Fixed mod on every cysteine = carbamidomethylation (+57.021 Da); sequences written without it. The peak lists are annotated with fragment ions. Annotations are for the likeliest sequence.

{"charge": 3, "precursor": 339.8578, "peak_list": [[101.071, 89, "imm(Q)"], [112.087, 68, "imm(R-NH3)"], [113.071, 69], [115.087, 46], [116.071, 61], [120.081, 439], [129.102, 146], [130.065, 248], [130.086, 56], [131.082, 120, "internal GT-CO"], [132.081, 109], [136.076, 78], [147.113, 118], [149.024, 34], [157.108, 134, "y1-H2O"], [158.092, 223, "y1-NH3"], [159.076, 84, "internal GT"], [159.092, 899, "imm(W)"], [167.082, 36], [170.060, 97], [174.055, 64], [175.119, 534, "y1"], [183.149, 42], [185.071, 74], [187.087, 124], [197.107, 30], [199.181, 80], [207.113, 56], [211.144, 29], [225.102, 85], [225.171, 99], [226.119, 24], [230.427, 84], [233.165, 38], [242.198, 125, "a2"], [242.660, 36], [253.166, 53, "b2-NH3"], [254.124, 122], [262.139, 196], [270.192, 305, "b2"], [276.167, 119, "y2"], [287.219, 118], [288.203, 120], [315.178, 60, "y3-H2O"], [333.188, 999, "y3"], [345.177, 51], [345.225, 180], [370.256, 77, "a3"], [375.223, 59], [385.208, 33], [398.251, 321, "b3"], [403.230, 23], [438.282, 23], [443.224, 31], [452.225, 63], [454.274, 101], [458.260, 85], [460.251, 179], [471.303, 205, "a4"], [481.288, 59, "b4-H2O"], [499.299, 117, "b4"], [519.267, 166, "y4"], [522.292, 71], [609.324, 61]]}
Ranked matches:
* RLQTWGTR, 99%
Chemical formula: C44H72N16O12; Explained intensity: 55%; Backbone bonds with an ion: 6 of 7; Organism: Mus musculus; Measured neutral mass: 1016.552 Da; Residues the ladder does not order: R1-L2

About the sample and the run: The sample comes from Mus musculus. Proteins were cut into peptides with trypsin. The mass spectrometer used for acquisition was Q Exactive HF. Processing: isotope clusters collapsed and converted to charge 1; other peaks left as measured.